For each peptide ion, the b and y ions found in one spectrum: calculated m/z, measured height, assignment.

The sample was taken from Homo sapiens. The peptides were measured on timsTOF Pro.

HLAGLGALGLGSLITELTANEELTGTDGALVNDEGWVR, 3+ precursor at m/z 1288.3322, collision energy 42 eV
517.288 47 y4
646.331 57 y5
761.358 68 y6
808.972 36 b17 2+
875.401 59 y7
903.541 63 b10
952.036 80 b20 2+
974.469 54 y8
1016.557 92 b21 2+
1037.987 62 y19 2+
1081.079 90 b22 2+
1087.553 23 y9
1137.621 21 b23 2+
1158.590 58 y10
1188.145 42 b24 2+
1215.612 41 y11
1273.763 55 b14
1324.693 100 b27 2+
1374.810 9 b15
1388.722 68 b29 2+
1431.686 50 y13
1494.798 25 b31 2+
1503.853 26 b16
1589.755 57 y15

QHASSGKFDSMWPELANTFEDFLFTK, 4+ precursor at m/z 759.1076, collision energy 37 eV
248.160 19 y2
337.162 20 b3
395.229 18 y3
523.763 49 y8 2+
574.287 48 y9 2+
655.381 35 y5
681.798 4 b12 2+
770.408 73 y6
794.846 30 b14 2+
851.388 49 b15 2+
899.451 100 y7
994.452 4 b18 2+
1046.519 32 y8
1147.567 26 y9
1176.510 27 b11
1261.610 37 y10
1362.590 34 b12

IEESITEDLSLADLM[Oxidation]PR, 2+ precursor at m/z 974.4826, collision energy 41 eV
272.172 57 y2
372.177 71 b3
419.207 65 y3
459.209 100 b4
532.291 28 y4
572.293 13 b5
647.318 51 y5
673.340 62 b6
718.355 57 y6
802.383 45 b7
831.439 15 y7
917.410 43 b8
918.471 32 y8
1030.494 13 b9
1031.555 45 y9
1146.582 38 y10
1275.625 31 y11
1376.673 42 y12

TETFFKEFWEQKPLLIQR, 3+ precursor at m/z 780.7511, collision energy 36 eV
231.098 67 b2
332.145 47 b3
370.245 50 y6 2+
434.292 76 y7 2+
642.430 66 y5
655.883 34 y10 2+
739.482 100 y6
857.986 88 y13 2+
867.577 15 y7
883.420 37 b7
906.454 53 b14 2+
931.520 35 y14 2+
995.636 45 y8
1005.054 54 y15 2+
1055.578 65 y16 2+
1124.679 69 y9
1216.567 41 b9
1310.758 34 y10
1345.610 51 b10
1698.816 7 b13

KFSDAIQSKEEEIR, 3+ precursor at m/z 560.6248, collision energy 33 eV
288.203 68 y2
445.733 91 y7 2+
549.267 67 b5
566.304 33 y9 2+
659.336 100 y11 2+
662.351 66 b6
675.331 95 y5
702.852 41 y12 2+
776.386 84 y13 2+
803.426 67 y6
890.458 19 y7
1018.516 22 y8
1131.600 39 y9
1202.638 68 y10

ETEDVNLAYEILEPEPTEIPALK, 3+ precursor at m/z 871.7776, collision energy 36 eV
428.287 63 y4
434.761 40 y8 2+
475.167 79 b4
541.371 67 y5
547.808 54 y10 2+
574.235 100 b5
670.413 72 y6
771.461 94 y7
801.362 56 b7
868.514 49 y8
1035.463 34 b9
1094.609 58 y10
1164.505 10 b10

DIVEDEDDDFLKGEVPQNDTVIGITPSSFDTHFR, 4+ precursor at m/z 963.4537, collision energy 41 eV
328.187 58 b3
455.214 97 y7 2+
457.229 71 b4
547.257 71 y9 2+
597.781 100 y10 2+
654.323 8 y11 2+
675.321 54 y5
682.833 79 y12 2+
810.849 92 b14 2+
822.389 80 y6
909.421 24 y7
1046.380 29 b9
1066.524 56 y19 2+
1093.506 47 y9
1194.554 45 y10

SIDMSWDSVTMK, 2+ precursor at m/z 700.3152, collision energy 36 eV
316.150 32 b3
379.201 35 y3
447.191 50 b4
565.301 32 y5
680.328 40 y6
866.408 63 y7
953.440 100 y8
1084.480 45 y9
1199.507 41 y10

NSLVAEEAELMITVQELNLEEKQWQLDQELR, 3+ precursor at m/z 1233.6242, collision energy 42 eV
315.166 64 b3
414.235 100 b4
485.272 54 b5
660.331 93 y5
743.357 38 b7
773.415 42 y6
943.437 69 b9
971.505 80 y15 2+
1056.521 73 b10
1100.056 96 y17 2+
1149.590 37 y18 2+
1187.561 50 b11
1200.114 69 y19 2+
1215.612 8 y9
1256.656 73 y20 2+

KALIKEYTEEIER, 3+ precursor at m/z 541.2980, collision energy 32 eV
304.162 98 y2
417.246 54 y3
426.307 92 b4
546.288 71 y4
598.793 77 y9 2+
655.335 58 y10 2+
675.331 84 y5
683.445 100 b6
747.396 44 y12 2+
776.378 61 y6
846.508 22 b7
939.442 69 y7
1068.484 62 y8